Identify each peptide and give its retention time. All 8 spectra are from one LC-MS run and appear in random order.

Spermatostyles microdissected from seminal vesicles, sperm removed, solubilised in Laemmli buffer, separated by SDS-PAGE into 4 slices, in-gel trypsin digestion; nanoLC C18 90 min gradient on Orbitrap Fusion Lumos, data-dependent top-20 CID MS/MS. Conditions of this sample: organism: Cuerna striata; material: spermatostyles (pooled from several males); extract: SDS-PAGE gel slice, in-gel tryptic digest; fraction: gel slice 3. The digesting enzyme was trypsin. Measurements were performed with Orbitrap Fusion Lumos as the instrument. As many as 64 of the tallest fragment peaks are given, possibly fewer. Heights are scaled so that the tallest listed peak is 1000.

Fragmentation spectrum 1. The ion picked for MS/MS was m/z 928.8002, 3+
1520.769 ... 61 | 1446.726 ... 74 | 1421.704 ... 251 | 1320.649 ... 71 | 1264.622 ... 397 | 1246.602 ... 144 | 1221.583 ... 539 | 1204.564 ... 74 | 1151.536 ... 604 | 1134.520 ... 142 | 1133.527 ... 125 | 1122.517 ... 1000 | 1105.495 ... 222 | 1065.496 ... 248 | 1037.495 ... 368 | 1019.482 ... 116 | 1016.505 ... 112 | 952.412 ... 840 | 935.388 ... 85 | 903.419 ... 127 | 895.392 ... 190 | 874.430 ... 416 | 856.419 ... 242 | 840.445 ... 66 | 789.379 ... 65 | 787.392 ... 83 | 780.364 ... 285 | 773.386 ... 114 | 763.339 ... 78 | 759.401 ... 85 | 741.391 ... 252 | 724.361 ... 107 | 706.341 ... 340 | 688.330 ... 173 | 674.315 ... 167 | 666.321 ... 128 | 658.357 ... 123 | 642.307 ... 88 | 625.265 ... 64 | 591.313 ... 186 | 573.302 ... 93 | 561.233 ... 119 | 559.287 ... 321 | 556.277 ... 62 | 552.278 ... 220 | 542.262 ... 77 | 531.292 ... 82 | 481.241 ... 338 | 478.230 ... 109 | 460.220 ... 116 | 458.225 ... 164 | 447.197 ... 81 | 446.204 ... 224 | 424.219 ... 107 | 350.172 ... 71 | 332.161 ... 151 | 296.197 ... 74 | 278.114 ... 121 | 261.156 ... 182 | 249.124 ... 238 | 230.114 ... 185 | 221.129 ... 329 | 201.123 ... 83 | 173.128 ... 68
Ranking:
* TFTQLDPAYNLVTVVGLGDNNAGYNK, 99%
Fragment matches: internal-VT-CO at 173.13, internal-VT at 201.12, a2 at 221.13, internal-TQ at 230.11, b2 at 249.12, y2 at 261.16, internal-YN at 278.11, b3-H2O at 332.16, b3 at 350.17, y3 at 424.22, internal-PAYN at 446.20, internal-TQLD at 458.23, b4-H2O at 460.22, b4 at 478.23, y4 at 481.24, y5 at 552.28, internal-PAYNL at 559.29, b5-H2O at 573.30, b5 at 591.31, internal-PAYNLV at 658.36, y6 at 666.32, b6-H2O at 688.33, b6 at 706.34, y7-NH3 at 763.34, y7 at 780.36, b8-H2O at 856.42, b8 at 874.43, y8 at 895.39, y9-NH3 at 935.39, y9 at 952.41, b9-H2O at 1019.48, b9 at 1037.50, y10 at 1065.50, y11-NH3 at 1105.50, y11 at 1122.52, b10-H2O at 1133.53, b10-NH3 at 1134.52, b10 at 1151.54, y12-NH3 at 1204.56, y12 at 1221.58, b11-H2O at 1246.60, b11 at 1264.62, y13 at 1320.65, y14 at 1421.70, b13-H2O at 1446.73, y15 at 1520.77
Eluted at 109.6 min

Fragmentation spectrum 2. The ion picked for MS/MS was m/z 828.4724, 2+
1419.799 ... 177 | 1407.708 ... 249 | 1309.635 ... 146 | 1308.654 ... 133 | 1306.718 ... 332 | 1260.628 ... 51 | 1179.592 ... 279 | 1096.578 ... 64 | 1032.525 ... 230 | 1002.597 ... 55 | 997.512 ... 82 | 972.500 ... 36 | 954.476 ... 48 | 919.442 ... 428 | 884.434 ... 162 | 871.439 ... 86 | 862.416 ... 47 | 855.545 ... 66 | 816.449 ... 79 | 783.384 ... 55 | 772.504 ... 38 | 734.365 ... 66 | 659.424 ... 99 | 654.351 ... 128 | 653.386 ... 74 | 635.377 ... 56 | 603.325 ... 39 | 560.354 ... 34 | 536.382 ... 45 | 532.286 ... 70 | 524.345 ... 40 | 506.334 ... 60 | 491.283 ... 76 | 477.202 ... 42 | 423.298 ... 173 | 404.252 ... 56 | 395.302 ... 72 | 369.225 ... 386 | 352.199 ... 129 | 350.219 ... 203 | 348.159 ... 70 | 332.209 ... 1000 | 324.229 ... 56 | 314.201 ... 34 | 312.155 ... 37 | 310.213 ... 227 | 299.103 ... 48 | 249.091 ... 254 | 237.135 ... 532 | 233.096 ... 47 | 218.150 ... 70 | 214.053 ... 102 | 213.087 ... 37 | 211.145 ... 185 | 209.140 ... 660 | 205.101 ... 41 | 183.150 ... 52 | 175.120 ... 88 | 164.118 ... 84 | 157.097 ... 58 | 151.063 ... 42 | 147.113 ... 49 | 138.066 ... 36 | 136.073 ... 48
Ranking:
* HVLPLVITEYSSVAK, 99%
Fragment matches: immonium Y at 136.07, y1 at 147.11, internal-LP-CO at 183.15, a2 at 209.14, internal-LP at 211.15, y2 at 218.15, b2 at 237.14, internal-VLP at 310.21, internal-LPL at 324.23, b3-H2O at 332.21, b3 at 350.22, y4 at 404.25, internal-VLPL at 423.30, y5 at 491.28, internal-PLVIT at 524.35, b5 at 560.35, internal-PLVITE at 653.39, y6 at 654.35, b6 at 659.42, b7 at 772.50, y7 at 783.38, b8-H2O at 855.55, y8 at 884.43, y9 at 997.51, b9 at 1002.60, y10 at 1096.58, y12 at 1306.72, y13 at 1419.80
Likely also present: TM(ox)VEFLGQMAYPPR [z=2] - y1 at 175.12, b2 at 249.09, b3 at 348.16, y3 at 369.23, b4 at 477.20, y4 at 532.29, y5 at 603.33, y6 at 734.37, y8 at 919.44, y9 at 1032.53, y10 at 1179.59, y12 at 1407.71
Eluted at 83.9 min

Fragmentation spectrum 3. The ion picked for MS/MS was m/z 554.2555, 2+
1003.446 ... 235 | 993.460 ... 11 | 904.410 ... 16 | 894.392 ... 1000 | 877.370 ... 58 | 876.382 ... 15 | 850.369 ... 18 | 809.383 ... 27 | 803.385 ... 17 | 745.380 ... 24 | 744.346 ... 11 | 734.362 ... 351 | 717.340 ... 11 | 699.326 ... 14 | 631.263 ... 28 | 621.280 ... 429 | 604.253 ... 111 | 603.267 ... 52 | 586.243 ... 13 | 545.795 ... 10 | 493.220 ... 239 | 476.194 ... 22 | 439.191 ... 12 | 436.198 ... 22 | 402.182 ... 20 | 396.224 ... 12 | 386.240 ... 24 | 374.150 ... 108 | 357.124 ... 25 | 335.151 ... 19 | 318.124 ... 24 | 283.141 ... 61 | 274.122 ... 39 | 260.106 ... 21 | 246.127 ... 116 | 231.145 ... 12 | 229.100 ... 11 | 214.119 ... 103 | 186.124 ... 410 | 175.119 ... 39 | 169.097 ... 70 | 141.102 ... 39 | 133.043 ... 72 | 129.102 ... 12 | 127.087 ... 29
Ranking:
* NVC(cam)IQGTC(cam)R, 99%
Fragment matches: immonium C(cam) at 133.04, y1 at 175.12, a2 at 186.12, b2 at 214.12, internal-C(cam)I-CO at 246.13, internal-VC(cam) at 260.11, internal-C(cam)I at 274.12, y2-NH3 at 318.12, y2 at 335.15, b3-NH3 at 357.12, b3 at 374.15, internal-C(cam)IQ at 402.18, y3 at 436.20, y7-NH3++ at 439.19, y4-NH3 at 476.19, y4 at 493.22, y5-H2O at 603.27, y5-NH3 at 604.25, y5 at 621.28, y6-NH3 at 717.34, y6 at 734.36, y7-H2O at 876.38, y7-NH3 at 877.37, y7 at 894.39, y8 at 993.46
Eluted at 35.1 min

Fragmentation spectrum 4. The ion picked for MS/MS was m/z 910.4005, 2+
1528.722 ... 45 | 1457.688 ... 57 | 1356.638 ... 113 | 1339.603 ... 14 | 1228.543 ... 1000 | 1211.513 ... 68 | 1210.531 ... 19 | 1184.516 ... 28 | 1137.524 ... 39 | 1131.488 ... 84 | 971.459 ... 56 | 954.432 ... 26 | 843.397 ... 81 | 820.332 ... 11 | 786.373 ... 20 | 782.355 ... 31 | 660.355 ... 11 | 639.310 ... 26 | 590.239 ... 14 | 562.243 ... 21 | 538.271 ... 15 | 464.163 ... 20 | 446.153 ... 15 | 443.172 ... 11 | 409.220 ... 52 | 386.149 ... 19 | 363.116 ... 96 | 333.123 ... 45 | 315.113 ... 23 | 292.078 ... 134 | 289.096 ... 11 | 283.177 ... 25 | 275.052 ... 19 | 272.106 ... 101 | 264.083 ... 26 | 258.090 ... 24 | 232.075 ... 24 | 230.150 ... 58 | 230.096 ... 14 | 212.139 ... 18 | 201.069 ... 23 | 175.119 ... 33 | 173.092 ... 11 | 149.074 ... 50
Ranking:
* MC(cam)ATKPC(cam)QGFTESFR, 99%
Fragment matches: internal-AT at 173.09, y1 at 175.12, internal-TK-H2O at 212.14, internal-PC(cam)-CO at 230.10, internal-TK at 230.15, internal-C(cam)A at 232.08, internal-PC(cam) at 258.09, a2 at 264.08, internal-C(cam)Q at 289.10, b2 at 292.08, internal-C(cam)AT-H2O at 315.11, internal-C(cam)AT at 333.12, b3 at 363.12, internal-PC(cam)Q at 386.15, y3 at 409.22, internal-PC(cam)QG at 443.17, b4-H2O at 446.15, b4 at 464.16, internal-PC(cam)QGF at 590.24, y5 at 639.31, y6 at 786.37, y7 at 843.40, y8-NH3 at 954.43, y8 at 971.46, y9 at 1131.49, y10-H2O at 1210.53, y10-NH3 at 1211.51, y10 at 1228.54, y11-NH3 at 1339.60, y11 at 1356.64, y12 at 1457.69, y13 at 1528.72
Eluted at 55.5 min

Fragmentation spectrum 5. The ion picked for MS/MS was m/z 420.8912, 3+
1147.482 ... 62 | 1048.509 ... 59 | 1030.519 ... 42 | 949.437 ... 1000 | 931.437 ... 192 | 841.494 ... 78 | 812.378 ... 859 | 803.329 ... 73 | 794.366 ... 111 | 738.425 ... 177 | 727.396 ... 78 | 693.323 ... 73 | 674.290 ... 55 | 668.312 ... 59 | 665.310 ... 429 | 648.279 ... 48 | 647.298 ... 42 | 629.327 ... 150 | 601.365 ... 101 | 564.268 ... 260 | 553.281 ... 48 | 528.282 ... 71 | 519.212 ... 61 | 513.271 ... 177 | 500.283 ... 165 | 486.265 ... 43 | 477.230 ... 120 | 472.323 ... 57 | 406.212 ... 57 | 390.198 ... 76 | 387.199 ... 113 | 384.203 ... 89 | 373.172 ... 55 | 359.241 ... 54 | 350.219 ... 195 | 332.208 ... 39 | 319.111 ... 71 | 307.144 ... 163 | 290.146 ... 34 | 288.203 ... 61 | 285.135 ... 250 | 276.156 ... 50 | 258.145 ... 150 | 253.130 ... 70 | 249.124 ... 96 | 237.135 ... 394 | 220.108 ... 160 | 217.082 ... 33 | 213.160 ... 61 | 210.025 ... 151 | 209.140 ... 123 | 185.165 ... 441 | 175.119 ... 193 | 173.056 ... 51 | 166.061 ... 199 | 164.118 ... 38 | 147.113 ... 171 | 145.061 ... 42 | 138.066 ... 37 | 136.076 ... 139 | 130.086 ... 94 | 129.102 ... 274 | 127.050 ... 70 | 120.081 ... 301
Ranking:
* VIVHFTSSNEK, 99%
Fragment matches: immonium F at 120.08, y1-H2O at 129.10, y1-NH3 at 130.09, y1 at 147.11, a2 at 185.17, internal-VH-CO at 209.14, b2 at 213.16, internal-VH at 237.14, internal-FT at 249.12, y2-H2O at 258.15, y2 at 276.16, internal-HF at 285.14, internal-IVH at 350.22, y3-NH3 at 373.17, internal-VHF at 384.20, y3 at 390.20, y4 at 477.23, y5 at 564.27, y6-H2O at 647.30, y6-NH3 at 648.28, y6 at 665.31, y7-H2O at 794.37, y7 at 812.38, y8 at 949.44, y9 at 1048.51
Eluted at 40.9 min

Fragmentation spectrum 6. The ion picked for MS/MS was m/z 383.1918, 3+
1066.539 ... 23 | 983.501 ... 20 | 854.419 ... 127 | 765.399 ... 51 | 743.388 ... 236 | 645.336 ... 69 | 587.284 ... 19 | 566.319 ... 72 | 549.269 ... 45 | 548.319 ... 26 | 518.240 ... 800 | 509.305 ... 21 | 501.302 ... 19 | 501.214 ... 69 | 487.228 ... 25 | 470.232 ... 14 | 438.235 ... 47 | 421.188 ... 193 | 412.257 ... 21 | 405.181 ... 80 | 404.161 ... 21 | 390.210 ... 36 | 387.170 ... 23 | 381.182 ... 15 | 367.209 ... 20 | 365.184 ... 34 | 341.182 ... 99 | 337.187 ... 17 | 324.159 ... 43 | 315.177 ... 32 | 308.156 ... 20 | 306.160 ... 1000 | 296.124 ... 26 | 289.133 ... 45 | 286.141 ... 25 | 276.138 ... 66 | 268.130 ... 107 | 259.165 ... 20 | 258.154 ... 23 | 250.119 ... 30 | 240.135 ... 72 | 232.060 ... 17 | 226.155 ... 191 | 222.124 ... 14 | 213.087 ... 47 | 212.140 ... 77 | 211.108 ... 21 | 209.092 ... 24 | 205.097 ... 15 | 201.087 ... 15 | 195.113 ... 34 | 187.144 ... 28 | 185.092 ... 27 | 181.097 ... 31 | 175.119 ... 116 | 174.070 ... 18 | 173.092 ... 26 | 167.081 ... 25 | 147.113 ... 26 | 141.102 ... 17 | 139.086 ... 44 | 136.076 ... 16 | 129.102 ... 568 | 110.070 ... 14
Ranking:
* M(ox)KEPKPDMR, 99%
Fragment matches: y1 at 175.12, internal-PD-CO at 185.09, b2-CH4SO at 212.14, internal-PD at 213.09, internal-PK at 226.16, b2 at 276.14, y2-NH3 at 289.13, y2 at 306.16, b3-CH4SO at 341.18, b3-H2O at 387.17, y3-NH3 at 404.16, b3 at 405.18, y3 at 421.19, b4-CH4SO at 438.24, b8++ at 487.23, y4-NH3 at 501.21, y4 at 518.24, y6 at 743.39, y7-H2O at 854.42, y8-NH3 at 983.50
Eluted at 22.3 min

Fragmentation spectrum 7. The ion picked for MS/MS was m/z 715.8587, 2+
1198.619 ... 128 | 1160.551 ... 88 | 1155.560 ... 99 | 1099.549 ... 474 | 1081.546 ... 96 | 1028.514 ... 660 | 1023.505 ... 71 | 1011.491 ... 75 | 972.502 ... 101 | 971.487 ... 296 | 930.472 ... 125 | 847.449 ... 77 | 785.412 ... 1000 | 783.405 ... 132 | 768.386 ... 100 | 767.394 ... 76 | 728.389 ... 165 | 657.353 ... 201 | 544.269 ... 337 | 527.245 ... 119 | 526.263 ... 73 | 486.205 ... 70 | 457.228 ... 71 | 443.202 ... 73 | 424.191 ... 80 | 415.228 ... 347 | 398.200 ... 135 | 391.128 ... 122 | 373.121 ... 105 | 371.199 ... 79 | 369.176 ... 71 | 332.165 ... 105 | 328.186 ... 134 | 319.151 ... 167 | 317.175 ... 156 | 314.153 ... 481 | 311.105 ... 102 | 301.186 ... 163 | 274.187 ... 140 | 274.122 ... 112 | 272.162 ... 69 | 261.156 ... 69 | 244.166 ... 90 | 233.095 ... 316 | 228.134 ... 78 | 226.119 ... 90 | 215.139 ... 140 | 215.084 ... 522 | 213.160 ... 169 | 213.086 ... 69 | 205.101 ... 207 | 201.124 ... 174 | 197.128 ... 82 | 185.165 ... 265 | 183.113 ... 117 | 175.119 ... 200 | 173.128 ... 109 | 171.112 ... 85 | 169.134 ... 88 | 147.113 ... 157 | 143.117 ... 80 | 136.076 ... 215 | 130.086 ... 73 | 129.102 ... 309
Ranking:
* MTVAGWGAIENGPK, 99%
Fragment matches: y1-H2O at 129.10, y1-NH3 at 130.09, internal-VA-CO at 143.12, y1 at 147.11, internal-VA at 171.11, internal-TV-CO at 173.13, internal-TV-H2O at 183.11, internal-TV at 201.12, a2 at 205.10, b2-H2O at 215.08, internal-VAG at 228.13, b2 at 233.10, y2 at 244.17, y3 at 301.19, b3-H2O at 314.15, b3 at 332.17, y4-NH3 at 398.20, y4 at 415.23, y5-H2O at 526.26, y5-NH3 at 527.25, y5 at 544.27, y6 at 657.35, y7 at 728.39, y8-H2O at 767.39, y8-NH3 at 768.39, y8 at 785.41, y9 at 971.49, y10-NH3 at 1011.49, y10 at 1028.51, y11-H2O at 1081.55, y11 at 1099.55, y12 at 1198.62
Eluted at 75.0 min

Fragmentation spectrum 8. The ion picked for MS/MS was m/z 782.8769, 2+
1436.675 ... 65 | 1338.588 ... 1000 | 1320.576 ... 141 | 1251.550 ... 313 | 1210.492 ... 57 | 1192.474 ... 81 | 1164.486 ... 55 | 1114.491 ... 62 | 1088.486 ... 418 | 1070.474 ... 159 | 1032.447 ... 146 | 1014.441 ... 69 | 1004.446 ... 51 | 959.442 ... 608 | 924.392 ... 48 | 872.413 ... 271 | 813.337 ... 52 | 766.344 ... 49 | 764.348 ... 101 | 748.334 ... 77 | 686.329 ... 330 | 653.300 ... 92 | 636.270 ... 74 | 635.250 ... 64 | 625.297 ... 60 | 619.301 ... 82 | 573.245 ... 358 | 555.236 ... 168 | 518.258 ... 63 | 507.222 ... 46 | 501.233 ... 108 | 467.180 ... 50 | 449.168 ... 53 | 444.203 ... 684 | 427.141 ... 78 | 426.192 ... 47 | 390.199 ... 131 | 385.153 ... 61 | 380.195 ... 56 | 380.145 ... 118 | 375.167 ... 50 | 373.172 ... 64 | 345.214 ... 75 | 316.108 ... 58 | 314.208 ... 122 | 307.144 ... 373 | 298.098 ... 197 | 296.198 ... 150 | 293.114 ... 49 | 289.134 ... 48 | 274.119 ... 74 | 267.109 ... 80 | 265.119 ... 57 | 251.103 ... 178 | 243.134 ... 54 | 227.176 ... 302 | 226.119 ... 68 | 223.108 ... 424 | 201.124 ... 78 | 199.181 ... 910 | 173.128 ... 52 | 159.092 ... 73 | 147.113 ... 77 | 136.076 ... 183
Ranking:
* LISYESWLEHC(cam)K, 99%
Fragment matches: immonium Y at 136.08, y1 at 147.11, immonium W at 159.09, internal-IS-CO at 173.13, a2 at 199.18, internal-IS at 201.12, internal-SY-CO at 223.11, b2 at 227.18, internal-LE at 243.13, internal-SY at 251.10, internal-YE-CO at 265.12, internal-EH at 267.11, internal-SW at 274.12, y2-H2O at 289.13, internal-YE at 293.11, b3-H2O at 296.20, internal-HC(cam) at 298.10, y2 at 307.14, b3 at 314.21, internal-SYE at 380.15, internal-LEH at 380.20, y3-H2O at 426.19, internal-EHC(cam) at 427.14, y3 at 444.20, internal-SYES at 467.18, y4-H2O at 555.24, y4 at 573.25, y5 at 686.33, y6 at 872.41, y7 at 959.44, y8-H2O at 1070.47, y8 at 1088.49, y9 at 1251.55, y10-H2O at 1320.58, y10 at 1338.59
Eluted at 75.7 min